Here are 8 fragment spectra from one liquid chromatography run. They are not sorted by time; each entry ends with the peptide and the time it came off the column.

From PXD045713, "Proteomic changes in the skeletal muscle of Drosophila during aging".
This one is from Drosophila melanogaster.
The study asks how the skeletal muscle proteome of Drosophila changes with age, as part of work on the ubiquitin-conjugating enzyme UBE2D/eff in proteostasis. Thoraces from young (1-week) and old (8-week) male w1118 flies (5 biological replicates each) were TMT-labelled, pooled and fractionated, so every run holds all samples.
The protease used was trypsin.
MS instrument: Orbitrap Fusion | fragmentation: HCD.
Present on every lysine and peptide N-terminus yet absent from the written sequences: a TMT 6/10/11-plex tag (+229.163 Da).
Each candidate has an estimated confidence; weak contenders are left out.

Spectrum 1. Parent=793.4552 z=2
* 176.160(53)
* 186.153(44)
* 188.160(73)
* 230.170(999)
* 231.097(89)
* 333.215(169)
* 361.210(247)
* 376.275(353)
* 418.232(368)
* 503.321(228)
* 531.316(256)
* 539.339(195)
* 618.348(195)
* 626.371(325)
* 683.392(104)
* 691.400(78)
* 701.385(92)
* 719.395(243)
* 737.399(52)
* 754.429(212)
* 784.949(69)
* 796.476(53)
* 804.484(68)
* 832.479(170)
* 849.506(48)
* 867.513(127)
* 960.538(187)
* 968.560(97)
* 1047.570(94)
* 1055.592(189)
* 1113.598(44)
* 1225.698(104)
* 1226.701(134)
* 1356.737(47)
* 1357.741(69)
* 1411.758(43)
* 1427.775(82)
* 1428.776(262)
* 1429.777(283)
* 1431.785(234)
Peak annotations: 376.275 -> y1 | 539.339 -> y2 | 626.371 -> y3 | 754.429 -> y4 | 867.513 -> y5 | 968.560 -> y6 | 1055.592 -> y7 | 1225.698 -> y9 | 361.210 -> b1 | 418.232 -> b2 | 531.316 -> b3 | 618.348 -> b4 | 719.395 -> b5 | 832.479 -> b6 | 960.538 -> b7 | 1047.570 -> b8 | 737.399 -> y4-NH3 | 849.506 -> y5-H2O | 701.385 -> b5-H2O | 333.215 -> a1 | 503.321 -> a3 | 691.400 -> a5 | 804.484 -> a6 | 230.170 -> cleaved tag | 1226.701 -> y9 13C
Proposed peptide: MGISTLQSYK
Estimated probability: 99%
Also possible: n/a
Eluted at 70.9 min

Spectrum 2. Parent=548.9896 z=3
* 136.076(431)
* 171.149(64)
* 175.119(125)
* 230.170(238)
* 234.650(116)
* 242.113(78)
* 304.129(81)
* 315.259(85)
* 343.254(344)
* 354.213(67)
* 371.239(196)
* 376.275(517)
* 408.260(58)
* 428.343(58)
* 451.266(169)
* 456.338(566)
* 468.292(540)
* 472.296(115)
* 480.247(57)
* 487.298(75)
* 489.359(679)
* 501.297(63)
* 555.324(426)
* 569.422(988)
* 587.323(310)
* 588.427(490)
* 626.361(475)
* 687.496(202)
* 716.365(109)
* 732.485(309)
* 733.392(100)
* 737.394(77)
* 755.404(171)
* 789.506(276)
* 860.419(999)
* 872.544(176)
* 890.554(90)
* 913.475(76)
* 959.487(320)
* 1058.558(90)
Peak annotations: 175.119 -> y1 | 371.239 -> y3 | 468.292 -> y4 | 234.650 -> y4 2+ | 555.324 -> y5 | 626.361 -> y6 | 755.404 -> y7 | 913.475 -> y9 | 343.254 -> b1 | 456.338 -> b2 | 569.422 -> b3 | 732.485 -> b4 | 789.506 -> b5 | 890.554 -> b6 | 354.213 -> y3-NH3 | 451.266 -> y4-NH3 | 737.394 -> y7-H2O | 872.544 -> b6-H2O | 315.259 -> a1 | 428.343 -> a2 | 136.076 -> imm(Y) | 230.170 -> cleaved tag
Proposed peptide: LILYGTEASPPVR
Estimated probability: 99%
Also possible: n/a
Eluted at 83.9 min

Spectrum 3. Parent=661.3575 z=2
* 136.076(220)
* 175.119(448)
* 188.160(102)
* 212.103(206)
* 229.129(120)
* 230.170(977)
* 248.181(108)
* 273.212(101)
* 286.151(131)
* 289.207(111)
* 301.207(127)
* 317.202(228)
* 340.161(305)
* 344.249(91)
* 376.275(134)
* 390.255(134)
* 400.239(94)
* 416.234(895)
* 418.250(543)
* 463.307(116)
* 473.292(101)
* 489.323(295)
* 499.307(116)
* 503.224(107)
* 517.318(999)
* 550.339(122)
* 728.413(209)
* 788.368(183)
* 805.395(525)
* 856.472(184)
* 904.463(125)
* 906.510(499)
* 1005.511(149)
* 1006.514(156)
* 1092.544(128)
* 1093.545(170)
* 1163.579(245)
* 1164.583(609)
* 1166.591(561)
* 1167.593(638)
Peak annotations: 175.119 -> y1 | 805.395 -> y6 | 904.463 -> y7 | 1005.511 -> y8 | 317.202 -> b1 | 418.250 -> b2 | 517.318 -> b3 | 728.413 -> b5 | 856.472 -> b6 | 286.151 -> y2-NH3 | 788.368 -> y6-NH3 | 400.239 -> b2-H2O | 499.307 -> b3-H2O | 289.207 -> a1 | 390.255 -> a2 | 489.323 -> a3 | 212.103 -> int(PN) | 340.161 -> int(PNQ) | 503.224 -> int(PNQY) | 136.076 -> imm(Y) | 230.170 -> cleaved tag | 1006.514 -> y8 13C
Proposed peptide: STVPNQYQR
Estimated probability: 99%
Also possible: n/a
Eluted at 28.8 min

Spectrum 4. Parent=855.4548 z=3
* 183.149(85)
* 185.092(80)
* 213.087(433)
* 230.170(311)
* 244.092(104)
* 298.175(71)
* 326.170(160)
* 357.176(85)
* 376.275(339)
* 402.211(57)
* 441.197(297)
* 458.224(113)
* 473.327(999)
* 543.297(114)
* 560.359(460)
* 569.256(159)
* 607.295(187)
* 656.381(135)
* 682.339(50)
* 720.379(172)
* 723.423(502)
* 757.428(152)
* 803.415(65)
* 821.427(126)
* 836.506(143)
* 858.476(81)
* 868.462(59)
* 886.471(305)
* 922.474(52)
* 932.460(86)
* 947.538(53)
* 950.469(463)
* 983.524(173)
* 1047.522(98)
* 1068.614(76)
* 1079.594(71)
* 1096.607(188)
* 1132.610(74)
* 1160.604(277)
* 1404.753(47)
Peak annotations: 376.275 -> y1 | 473.327 -> y2 | 560.359 -> y3 | 723.423 -> y4 | 836.506 -> y5 | 1079.594 -> y7 | 1404.753 -> y10 | 607.295 -> b3 | 720.379 -> b4 | 821.427 -> b5 | 950.469 -> b6 | 1047.522 -> b7 | 1160.604 -> b8 | 947.538 -> y6-NH3 | 543.297 -> b3-CH4SO | 656.381 -> b4-CH4SO | 757.428 -> b5-CH4SO | 803.415 -> b5-H2O | 886.471 -> b6-CH4SO | 932.460 -> b6-H2O | 983.524 -> b7-CH4SO | 1096.607 -> b8-CH4SO | 922.474 -> a6 | 1132.610 -> a8 | 185.092 -> int(SP) | 213.087 -> int(PD) | 244.092 -> int(DQ) | 326.170 -> int(IPD) | 357.176 -> int(IDQ) | 441.197 -> int(PDID) | 569.256 -> int(PDIDQ) | 682.339 -> int(PDIDQL) | 230.170 -> cleaved tag
Proposed peptide: M[+15.9949]TEITEPIPDIDQLYSPK
Estimated probability: 99%
Also possible: n/a
Eluted at 106.6 min

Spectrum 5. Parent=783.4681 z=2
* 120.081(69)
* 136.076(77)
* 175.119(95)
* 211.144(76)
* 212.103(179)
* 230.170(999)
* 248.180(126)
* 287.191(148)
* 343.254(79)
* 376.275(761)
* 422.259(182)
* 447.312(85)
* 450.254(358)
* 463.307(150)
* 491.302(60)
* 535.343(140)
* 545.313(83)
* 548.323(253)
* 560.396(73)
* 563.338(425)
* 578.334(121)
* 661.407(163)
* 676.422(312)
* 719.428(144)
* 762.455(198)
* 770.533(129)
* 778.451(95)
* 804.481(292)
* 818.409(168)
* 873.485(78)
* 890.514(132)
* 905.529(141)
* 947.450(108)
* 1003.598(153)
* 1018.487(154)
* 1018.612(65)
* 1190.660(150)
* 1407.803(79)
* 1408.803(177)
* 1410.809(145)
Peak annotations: 376.275 -> y1 | 491.302 -> y2 | 548.323 -> y3 | 661.407 -> y4 | 762.455 -> y5 | 890.514 -> y6 | 1003.598 -> y7 | 287.191 -> b1 | 450.254 -> b2 | 563.338 -> b3 | 676.422 -> b4 | 804.481 -> b5 | 905.529 -> b6 | 1018.612 -> b7 | 1190.660 -> b9 | 873.485 -> y6-NH3 | 422.259 -> a2 | 535.343 -> a3 | 136.076 -> imm(Y) | 230.170 -> cleaved tag
Proposed peptide: GYLLQTLGDK
Estimated probability: 99%
Also possible: n/a
Eluted at 88.1 min

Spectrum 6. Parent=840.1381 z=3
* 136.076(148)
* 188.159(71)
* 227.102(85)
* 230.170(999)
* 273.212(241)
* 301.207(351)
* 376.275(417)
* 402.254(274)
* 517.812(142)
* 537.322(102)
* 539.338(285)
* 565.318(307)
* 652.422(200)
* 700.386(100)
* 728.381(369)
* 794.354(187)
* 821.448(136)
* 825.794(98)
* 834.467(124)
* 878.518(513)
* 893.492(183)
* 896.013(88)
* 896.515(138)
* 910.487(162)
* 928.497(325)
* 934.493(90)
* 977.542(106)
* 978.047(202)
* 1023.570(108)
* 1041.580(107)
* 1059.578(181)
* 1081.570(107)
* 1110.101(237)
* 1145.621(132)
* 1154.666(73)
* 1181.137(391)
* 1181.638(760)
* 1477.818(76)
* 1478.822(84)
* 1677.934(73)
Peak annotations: 376.275 -> y1 | 539.338 -> y2 | 652.422 -> y3 | 878.518 -> y5 | 517.812 -> y6 2+ | 1477.818 -> y10 | 1677.934 -> y12 | 896.013 -> y13 2+ | 977.542 -> y14 2+ | 301.207 -> b1 | 402.254 -> b2 | 565.318 -> b3 | 728.381 -> b4 | 928.497 -> b6 | 1041.580 -> b7 | 1154.666 -> b8 | 910.487 -> b6-H2O | 1023.570 -> b7-H2O | 273.212 -> a1 | 537.322 -> a3 | 700.386 -> a4 | 834.467 -> p-NH3 3+ | 227.102 -> int(PE) | 136.076 -> imm(Y) | 230.170 -> cleaved tag | 896.515 -> y13 2+ 13C | 978.047 -> y14 2+ 13C | 1478.822 -> y10 13C
Proposed peptide: ATYYLSILNSERPELYK
Estimated probability: 99%
Also possible: n/a
Eluted at 110.1 min

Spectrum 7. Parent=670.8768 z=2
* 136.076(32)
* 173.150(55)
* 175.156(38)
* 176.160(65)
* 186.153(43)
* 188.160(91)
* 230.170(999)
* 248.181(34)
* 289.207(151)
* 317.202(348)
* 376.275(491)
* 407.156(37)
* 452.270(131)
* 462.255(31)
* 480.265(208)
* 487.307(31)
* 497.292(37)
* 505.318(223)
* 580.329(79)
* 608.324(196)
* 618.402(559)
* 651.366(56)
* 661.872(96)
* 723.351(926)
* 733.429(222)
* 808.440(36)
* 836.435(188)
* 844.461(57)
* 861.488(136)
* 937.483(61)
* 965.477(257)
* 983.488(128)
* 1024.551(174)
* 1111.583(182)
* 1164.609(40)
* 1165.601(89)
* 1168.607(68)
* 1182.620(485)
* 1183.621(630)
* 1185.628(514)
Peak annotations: 376.275 -> y1 | 505.318 -> y2 | 618.402 -> y3 | 733.429 -> y4 | 861.488 -> y5 | 1024.551 -> y6 | 317.202 -> b1 | 480.265 -> b2 | 608.324 -> b3 | 723.351 -> b4 | 836.435 -> b5 | 965.477 -> b6 | 487.307 -> y2-H2O | 844.461 -> y5-NH3 | 462.255 -> b2-H2O | 289.207 -> a1 | 452.270 -> a2 | 580.329 -> a3 | 808.440 -> a5 | 937.483 -> a6 | 661.872 -> p-H2O 2+ | 407.156 -> int(YQD) | 136.076 -> imm(Y) | 230.170 -> cleaved tag
Proposed peptide: SYQDLEK
Estimated probability: 99%
Also possible: n/a
Eluted at 39.4 min

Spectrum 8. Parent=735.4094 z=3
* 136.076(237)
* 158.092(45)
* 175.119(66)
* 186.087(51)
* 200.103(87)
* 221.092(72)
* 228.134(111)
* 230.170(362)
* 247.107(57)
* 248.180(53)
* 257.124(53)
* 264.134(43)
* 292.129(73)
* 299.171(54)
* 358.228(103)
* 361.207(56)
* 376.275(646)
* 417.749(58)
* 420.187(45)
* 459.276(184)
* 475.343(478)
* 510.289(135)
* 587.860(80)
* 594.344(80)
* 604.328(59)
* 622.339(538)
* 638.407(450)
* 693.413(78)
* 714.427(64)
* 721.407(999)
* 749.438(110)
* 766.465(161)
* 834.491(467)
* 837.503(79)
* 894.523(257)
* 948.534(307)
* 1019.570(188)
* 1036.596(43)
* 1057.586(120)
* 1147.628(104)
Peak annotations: 376.275 -> y1 | 475.343 -> y2 | 638.407 -> y3 | 766.465 -> y4 | 837.503 -> y5 | 894.523 -> y6 | 1057.586 -> y7 | 358.228 -> b1 | 459.276 -> b2 | 622.339 -> b3 | 721.407 -> b4 | 834.491 -> b5 | 948.534 -> b6 | 1019.570 -> b7 | 1147.628 -> b8 | 749.438 -> y4-NH3 | 604.328 -> b3-H2O | 594.344 -> a3 | 693.413 -> a4 | 158.092 -> int(NA-CO) | 186.087 -> int(NA) | 200.103 -> int(AQ) | 221.092 -> int(YG) | 228.134 -> int(LN) | 257.124 -> int(GAQ) | 264.134 -> int(QY-CO) | 292.129 -> int(QY) | 299.171 -> int(LNA) | 420.187 -> int(AQYG) | 136.076 -> imm(Y) | 230.170 -> cleaved tag
Proposed peptide: QTYVLNAQYGAQYVK
Estimated probability: 99%
Also possible: n/a
Eluted at 72.1 min